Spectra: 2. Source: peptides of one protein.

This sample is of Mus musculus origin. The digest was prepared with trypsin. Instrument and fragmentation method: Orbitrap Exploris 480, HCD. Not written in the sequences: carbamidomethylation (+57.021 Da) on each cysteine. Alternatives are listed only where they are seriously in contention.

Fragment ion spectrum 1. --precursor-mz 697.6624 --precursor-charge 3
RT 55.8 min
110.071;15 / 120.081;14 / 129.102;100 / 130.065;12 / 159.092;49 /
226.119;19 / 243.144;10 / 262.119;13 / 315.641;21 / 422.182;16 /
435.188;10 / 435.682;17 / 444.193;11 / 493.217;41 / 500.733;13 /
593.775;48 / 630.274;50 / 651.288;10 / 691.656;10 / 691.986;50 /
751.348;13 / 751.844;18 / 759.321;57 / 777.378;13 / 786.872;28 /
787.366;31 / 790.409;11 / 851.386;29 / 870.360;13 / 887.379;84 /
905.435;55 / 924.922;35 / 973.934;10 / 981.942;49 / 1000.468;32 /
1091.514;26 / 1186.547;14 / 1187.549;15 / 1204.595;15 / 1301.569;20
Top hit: KNFEASLDWLQEHACSR (confident)
Annotation: 110.071 is imm H; 120.081 is imm F; 159.092 is imm W; 226.119 is b2-NH3; 243.144 is b2; 262.119 is int NF; 315.641 is y5^2; 422.182 is y3; 435.188 is y7-H2O^2; 435.682 is y7-NH3^2; 444.193 is y7^2; 493.217 is y4; 500.733 is y8^2; 593.775 is y9^2; 630.274 is y5; 651.288 is y10^2; 691.656 is precursor-H2O^3; 691.986 is precursor-NH3^3; 751.348 is y12^2; 751.844 is y12^2 13C; 759.321 is y6; 786.872 is y13^2; 790.409 is b7; 851.386 is y14^2; 870.360 is y7-NH3; 887.379 is y7; 905.435 is b8; 924.922 is y15^2; 981.942 is y16^2; 1000.468 is y8; 1091.514 is b9; 1186.547 is y9; 1187.549 is y9 13C; 1204.595 is b10; 1301.569 is y10

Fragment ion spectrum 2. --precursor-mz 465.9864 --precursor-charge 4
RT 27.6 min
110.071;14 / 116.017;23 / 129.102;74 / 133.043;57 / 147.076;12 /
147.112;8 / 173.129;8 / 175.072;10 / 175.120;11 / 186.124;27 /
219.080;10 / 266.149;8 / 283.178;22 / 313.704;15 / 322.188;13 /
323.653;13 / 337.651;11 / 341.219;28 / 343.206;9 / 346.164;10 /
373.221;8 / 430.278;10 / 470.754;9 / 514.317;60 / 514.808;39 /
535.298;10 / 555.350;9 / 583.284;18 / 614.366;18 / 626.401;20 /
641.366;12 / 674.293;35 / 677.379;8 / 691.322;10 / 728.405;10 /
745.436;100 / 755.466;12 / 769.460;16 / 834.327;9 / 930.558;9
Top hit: VREECCPGKPLNVFR (confident)
Annotation: 133.043 is imm C(cam); 175.120 is y1; 283.178 is int PGK; 322.188 is y2; 337.651 is b5^2; 343.206 is y9^3; 373.221 is y6^2; 535.298 is y4; 674.293 is b5; 728.405 is y6-NH3; 745.436 is y6; 834.327 is b6; 930.558 is y8
Probable second peptide in the scan: LREELKPVALAR [z=3] - 430.278 is y4; 626.401 is y6; 641.366 is b5; 769.460 is b6

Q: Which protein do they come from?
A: Leucine--tRNA ligase, cytoplasmic (Lars1, Q8BMJ2).

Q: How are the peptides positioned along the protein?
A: KNFEASLDWLQEHACSR (561-577), VREECCPGKPLNVFR (1050-1064).

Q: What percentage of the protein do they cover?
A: Sequence coverage is 3% (32 of 1178 residues).